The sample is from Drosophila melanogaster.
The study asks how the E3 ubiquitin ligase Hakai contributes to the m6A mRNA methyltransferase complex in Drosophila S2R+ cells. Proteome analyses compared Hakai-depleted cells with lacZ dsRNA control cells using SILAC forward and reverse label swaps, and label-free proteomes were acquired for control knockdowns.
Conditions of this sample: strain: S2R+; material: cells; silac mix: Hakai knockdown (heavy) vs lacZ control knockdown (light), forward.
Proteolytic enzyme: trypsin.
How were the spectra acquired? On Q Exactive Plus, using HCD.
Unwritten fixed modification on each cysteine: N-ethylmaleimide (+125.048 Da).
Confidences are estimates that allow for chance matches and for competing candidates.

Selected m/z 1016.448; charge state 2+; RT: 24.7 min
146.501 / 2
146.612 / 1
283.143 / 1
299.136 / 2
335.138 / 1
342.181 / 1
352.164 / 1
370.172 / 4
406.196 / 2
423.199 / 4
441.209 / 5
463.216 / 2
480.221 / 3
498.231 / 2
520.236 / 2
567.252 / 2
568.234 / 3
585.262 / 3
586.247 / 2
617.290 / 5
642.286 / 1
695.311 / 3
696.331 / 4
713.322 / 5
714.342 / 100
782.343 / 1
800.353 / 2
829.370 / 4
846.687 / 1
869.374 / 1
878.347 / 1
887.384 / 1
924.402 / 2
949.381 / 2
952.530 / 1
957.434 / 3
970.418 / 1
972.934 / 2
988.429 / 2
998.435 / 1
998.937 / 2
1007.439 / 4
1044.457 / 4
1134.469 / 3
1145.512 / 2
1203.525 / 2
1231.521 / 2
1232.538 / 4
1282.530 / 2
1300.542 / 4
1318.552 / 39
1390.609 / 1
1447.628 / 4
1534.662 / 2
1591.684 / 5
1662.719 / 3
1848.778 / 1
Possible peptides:
1. SPGGAAGSGASSTSGADPPGGGSDK [secure, 99%]
Elemental formula: C79H126N26O37 | Theoretical neutral mass: 2030.8777 Da | Backbone bonds with an ion: 19 of 24 | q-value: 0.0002 | Protein: Caseinolytic protease chaperone subunit, isoform C (ClpX, A0A0B4LID7) | Protein positions: 109-133 | Organism: Drosophila melanogaster | Measured neutral mass: 2030.881 Da | Residues whose order the peaks leave open: G15-A16, G22-K25
Peak annotations:
b4: 299.136
b5-H2O: 352.164
b5: 370.172
y4: 406.196
b6-H2O: 423.199
b6: 441.209
y5: 463.216
b7-H2O: 480.221
b7: 498.231
y6: 520.236
b8-H2O: 567.252
b8: 585.262
y7: 617.290
b9: 642.286
b10-H2O: 695.311
y8-H2O: 696.331
b10: 713.322
y8: 714.342
b11-H2O: 782.343
b11: 800.353
y9: 829.370
b12-H2O: 869.374
b12: 887.384
y23++: 924.402
y11: 957.434
b13-H2O: 970.418
y24++: 972.934
b13: 988.429
prec-H2O++: 1007.439
y12: 1044.457
y13: 1145.512
b16: 1203.525
y14: 1232.538
b17-H2O: 1300.542
b17: 1318.552
y16: 1390.609
y17: 1447.628
y18: 1534.662
y19: 1591.684
y20: 1662.719